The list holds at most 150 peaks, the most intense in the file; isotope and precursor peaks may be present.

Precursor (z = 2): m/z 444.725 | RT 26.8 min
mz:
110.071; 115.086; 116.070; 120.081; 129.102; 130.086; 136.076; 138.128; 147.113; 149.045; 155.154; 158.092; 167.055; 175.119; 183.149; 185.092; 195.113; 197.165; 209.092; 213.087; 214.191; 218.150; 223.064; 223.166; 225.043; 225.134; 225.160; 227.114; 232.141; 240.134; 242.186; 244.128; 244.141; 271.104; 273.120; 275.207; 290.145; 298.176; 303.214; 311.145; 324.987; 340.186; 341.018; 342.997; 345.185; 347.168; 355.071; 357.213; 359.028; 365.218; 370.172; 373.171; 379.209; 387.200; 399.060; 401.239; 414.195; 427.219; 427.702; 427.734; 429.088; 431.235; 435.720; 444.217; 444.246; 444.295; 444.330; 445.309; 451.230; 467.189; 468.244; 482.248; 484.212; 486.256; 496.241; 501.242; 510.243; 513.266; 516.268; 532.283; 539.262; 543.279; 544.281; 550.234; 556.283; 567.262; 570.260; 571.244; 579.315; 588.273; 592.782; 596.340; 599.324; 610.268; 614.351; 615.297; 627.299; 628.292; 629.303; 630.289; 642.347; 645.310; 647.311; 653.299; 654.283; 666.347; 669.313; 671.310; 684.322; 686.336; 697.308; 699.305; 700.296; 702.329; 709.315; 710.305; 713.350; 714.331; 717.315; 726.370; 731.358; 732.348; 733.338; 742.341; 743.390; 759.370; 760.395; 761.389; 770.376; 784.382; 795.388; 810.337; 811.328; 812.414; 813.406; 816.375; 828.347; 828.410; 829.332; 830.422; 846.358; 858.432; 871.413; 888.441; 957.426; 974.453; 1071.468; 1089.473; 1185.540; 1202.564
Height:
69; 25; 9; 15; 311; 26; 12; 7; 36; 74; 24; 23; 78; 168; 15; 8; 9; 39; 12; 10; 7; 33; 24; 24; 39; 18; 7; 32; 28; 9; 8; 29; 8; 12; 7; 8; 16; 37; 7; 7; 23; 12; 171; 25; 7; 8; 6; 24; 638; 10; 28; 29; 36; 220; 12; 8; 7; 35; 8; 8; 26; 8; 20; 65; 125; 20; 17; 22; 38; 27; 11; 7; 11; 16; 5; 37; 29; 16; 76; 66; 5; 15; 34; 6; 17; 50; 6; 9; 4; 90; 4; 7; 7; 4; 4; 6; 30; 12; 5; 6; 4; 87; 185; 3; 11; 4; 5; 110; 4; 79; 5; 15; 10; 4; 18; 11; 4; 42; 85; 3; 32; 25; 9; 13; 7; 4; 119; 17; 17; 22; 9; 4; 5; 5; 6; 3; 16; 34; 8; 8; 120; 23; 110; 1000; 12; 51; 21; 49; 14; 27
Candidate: SREHGFR
P(correct): 90%
Formula: C37H57N15O11; Theoretical neutral mass: 887.4362 Da; Cleavages seen: 5 of 6; Stretches of unproven order: S1-R2
Peak annotations: H immonium = 110.071; F immonium = 120.081; y1-NH3 = 158.092; y1 = 175.119; b2-NH3 = 227.114; b2 = 244.141; a3 = 345.185; y3 = 379.209; p-H2O++ = 435.720; a4 = 482.248; b4 = 510.243; y4 = 516.268; b5-NH3 = 550.234; b5 = 567.262; y5-H2O = 627.299; y5 = 645.310; a6 = 686.336; b6-NH3 = 697.308; b6 = 714.331; y6-NH3 = 784.382; p = 888.441

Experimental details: The proteins were cleaved with trypsin. Measured on Orbitrap Exploris 480.